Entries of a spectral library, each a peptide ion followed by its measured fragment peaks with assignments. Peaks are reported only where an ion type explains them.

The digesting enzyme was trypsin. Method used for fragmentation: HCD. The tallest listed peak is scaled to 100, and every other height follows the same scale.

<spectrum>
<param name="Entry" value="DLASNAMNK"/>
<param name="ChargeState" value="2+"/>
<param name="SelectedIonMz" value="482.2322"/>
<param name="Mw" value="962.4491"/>
<peaks>
<ion mz="84.081" intensity="37" label="Imm-K-NH3"/>
<ion mz="86.097" intensity="42" label="Imm-L/I"/>
<ion mz="87.056" intensity="12" label="Imm-N"/>
<ion mz="88.040" intensity="7" label="a1"/>
<ion mz="104.053" intensity="5" label="Imm-M"/>
<ion mz="129.103" intensity="39" label="y1-H2O"/>
<ion mz="130.087" intensity="22" label="y1-NH3"/>
<ion mz="147.113" intensity="23" label="y1"/>
<ion mz="201.124" intensity="100" label="a2"/>
<ion mz="229.119" intensity="21" label="b2"/>
<ion mz="261.156" intensity="10" label="y2"/>
<ion mz="273.120" intensity="6" label="internal-ASN"/>
<ion mz="664.310" intensity="5" label="y6"/>
<ion mz="735.346" intensity="11" label="y7"/>
</peaks>
</spectrum>
Conf.: very likely